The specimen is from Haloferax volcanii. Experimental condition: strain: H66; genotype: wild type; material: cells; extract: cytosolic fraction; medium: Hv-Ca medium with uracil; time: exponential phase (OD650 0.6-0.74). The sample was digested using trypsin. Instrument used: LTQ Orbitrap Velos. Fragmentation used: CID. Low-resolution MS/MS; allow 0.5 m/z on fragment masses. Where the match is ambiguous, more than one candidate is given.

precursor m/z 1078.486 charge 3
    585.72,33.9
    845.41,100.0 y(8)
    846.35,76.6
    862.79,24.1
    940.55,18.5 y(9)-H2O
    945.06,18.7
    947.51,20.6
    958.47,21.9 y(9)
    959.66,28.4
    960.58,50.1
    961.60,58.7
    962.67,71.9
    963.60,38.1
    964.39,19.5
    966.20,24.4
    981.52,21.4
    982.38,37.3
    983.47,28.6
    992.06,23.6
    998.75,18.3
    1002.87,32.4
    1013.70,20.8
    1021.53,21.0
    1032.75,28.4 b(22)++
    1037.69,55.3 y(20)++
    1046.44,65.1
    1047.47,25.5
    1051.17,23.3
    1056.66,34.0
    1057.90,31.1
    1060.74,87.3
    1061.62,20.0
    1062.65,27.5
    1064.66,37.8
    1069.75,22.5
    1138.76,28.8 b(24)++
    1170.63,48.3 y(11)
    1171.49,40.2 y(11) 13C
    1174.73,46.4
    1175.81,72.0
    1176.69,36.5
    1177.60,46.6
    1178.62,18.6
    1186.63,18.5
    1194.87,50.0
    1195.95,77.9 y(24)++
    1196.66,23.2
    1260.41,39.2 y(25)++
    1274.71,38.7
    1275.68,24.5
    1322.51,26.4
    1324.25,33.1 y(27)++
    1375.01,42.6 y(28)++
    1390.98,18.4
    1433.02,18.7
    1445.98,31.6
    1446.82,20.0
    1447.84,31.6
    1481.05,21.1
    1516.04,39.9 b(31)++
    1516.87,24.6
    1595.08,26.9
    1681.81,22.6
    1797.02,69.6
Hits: {"LSVSVTGAEN(deam)GSGDSASLADDEPDIPDPM(ox)NAGK": "80%"}